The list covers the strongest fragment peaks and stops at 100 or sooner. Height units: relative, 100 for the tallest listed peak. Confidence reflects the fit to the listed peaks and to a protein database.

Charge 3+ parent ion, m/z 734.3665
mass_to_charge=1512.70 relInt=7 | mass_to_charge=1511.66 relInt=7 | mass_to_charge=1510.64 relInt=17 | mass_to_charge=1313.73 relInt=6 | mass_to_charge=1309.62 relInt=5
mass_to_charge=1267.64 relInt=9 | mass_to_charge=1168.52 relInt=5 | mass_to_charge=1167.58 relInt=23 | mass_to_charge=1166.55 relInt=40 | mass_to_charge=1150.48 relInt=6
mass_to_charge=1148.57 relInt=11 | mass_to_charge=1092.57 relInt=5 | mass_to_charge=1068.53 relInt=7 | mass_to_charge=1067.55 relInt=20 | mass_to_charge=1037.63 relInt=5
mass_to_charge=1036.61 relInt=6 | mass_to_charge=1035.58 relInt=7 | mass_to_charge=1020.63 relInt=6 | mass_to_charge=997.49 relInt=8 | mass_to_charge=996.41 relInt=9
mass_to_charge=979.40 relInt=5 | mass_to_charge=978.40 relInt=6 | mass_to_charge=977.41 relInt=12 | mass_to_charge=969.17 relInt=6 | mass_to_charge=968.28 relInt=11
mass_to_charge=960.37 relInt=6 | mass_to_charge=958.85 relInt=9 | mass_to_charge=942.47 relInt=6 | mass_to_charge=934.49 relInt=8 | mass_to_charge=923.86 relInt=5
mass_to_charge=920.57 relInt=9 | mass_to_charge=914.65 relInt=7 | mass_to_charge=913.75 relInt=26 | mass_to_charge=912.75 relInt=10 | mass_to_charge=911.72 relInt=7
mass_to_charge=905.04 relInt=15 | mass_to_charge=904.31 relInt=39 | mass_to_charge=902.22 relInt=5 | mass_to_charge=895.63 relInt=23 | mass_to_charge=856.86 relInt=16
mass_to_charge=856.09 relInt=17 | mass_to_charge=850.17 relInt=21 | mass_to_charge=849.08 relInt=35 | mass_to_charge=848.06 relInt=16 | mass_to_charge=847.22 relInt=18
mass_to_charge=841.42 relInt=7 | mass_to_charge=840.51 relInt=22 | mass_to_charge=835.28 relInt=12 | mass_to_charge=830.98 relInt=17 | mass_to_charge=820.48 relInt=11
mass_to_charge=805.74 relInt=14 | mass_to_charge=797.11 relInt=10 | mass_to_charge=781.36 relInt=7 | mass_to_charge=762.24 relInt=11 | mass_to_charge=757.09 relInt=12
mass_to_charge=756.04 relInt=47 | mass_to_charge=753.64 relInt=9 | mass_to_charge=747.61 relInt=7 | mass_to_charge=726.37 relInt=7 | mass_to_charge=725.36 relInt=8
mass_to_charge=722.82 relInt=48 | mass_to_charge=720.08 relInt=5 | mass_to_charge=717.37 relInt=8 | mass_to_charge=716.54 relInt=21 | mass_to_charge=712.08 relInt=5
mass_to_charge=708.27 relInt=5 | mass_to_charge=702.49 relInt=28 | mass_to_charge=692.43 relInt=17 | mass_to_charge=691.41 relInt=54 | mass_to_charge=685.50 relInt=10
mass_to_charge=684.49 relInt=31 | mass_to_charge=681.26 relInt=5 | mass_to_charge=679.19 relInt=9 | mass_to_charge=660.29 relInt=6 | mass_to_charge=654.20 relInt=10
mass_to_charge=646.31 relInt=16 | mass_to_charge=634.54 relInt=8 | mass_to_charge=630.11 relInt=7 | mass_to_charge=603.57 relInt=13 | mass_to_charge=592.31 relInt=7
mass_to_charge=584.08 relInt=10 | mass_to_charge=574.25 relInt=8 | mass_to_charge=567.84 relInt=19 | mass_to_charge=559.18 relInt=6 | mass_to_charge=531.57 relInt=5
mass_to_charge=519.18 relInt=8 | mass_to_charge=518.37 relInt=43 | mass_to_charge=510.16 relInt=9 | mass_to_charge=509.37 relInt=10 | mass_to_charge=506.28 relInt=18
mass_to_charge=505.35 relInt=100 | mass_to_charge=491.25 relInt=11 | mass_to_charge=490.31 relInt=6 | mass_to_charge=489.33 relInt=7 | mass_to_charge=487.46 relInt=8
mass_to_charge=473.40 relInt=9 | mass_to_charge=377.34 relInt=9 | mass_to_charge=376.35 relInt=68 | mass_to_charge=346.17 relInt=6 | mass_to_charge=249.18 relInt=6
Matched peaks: 505.35 y2+, 376.35 y1+, 691.41 y3+, 756.04 b14++, 518.37 y6++, 1166.55 b11+, 904.31 b16-H2O++, 849.08 b15++, 702.49 y10-H2O++, 913.75 b16++, 1167.58 b11+ iso1, 1067.55 b10+, 567.84 y7++, 506.28 y2+ iso1, 1510.64 b14+, 692.43 y3+ iso1, 856.09 y13++, 805.74 y12++, 603.57 y8++, 977.41 y15++, 762.24 y11++, 820.48 y4+, 491.25 b4+, 1148.57 b11-H2O+, 584.08 b11++, 654.20 y9++, 996.41 b9+, 377.34 y1+ iso1, 920.57 y14++, 1267.64 b12+, 934.49 y5+, 634.54 b12++, 592.31 b5+, 1035.58 y6+, 1068.53 b10+ iso1, 1511.66 b14+ iso1, 249.18 b2+, 1036.61 y6+ iso1
Proposed peptides:
1) TFLETSTDTAVTNEWEK[+229.1629]	firm
Elemental formula: C94[13C]4H150N21[15N]O35
Calculated monoisotopic mass: 2200.0738 Da
Mass error: +1.7 ppm
Cleavages seen: 14 of 16
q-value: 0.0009
Precursor neutral mass: 2200.078 Da
Order not shown by the fragments: T1-F2, T7-D8

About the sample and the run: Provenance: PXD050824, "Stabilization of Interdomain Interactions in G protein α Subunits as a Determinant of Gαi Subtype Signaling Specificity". Material from Homo sapiens was analysed. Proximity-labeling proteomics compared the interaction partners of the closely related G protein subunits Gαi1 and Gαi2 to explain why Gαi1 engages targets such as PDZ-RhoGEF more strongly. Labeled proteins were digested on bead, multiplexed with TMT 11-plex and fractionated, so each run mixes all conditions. Proteins were digested with trypsin. Fragmentation by CID; spectra measured on Orbitrap Fusion. Fragment masses are of low resolution, good to about 0.5 m/z.